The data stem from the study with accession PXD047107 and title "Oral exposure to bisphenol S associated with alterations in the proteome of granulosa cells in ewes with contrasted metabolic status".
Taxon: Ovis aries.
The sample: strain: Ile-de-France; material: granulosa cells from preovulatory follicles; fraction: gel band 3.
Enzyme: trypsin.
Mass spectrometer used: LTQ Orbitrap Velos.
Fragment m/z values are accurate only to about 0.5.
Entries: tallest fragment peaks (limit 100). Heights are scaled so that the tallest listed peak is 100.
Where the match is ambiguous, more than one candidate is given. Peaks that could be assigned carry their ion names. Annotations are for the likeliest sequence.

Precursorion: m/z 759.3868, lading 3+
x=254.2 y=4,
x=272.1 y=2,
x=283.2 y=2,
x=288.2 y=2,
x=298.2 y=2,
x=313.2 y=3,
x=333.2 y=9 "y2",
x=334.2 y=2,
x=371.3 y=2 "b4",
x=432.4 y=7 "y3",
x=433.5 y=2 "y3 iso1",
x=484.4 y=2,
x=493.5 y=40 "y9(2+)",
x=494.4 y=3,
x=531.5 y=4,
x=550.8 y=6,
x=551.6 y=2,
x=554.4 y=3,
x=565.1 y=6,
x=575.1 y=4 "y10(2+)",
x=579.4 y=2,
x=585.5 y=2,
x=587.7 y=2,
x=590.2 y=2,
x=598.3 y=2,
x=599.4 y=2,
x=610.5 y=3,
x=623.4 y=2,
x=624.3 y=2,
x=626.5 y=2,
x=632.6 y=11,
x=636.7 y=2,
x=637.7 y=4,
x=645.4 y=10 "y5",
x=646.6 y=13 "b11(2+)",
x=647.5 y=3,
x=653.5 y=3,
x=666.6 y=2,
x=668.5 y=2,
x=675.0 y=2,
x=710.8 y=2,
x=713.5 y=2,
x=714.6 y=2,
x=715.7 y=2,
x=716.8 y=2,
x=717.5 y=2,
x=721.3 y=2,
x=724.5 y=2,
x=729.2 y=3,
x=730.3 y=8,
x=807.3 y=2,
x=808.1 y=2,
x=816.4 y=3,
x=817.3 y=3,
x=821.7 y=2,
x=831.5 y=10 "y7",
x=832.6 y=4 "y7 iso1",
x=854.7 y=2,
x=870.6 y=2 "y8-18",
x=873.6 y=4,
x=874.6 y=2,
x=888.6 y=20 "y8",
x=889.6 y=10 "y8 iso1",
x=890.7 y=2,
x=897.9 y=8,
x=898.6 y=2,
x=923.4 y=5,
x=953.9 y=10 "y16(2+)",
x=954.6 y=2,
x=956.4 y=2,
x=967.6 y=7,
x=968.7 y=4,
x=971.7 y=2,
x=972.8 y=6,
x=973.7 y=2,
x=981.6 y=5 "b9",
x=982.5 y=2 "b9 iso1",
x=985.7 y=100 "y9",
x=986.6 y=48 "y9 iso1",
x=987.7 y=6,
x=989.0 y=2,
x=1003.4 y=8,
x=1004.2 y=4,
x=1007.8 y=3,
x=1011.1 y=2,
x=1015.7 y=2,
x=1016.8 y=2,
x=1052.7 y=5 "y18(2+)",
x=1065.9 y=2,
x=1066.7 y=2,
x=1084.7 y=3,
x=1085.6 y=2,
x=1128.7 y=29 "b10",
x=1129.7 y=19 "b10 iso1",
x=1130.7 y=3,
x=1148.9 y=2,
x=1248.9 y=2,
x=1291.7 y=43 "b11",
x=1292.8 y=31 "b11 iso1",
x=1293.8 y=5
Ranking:
1. ATVVC[+57.0215]LISDFYPGSVNVVWK with a sodium ion in place of a proton (+21.982 Da) (unlocalised)	0.90
Measured neutral mass: 2275.139 Da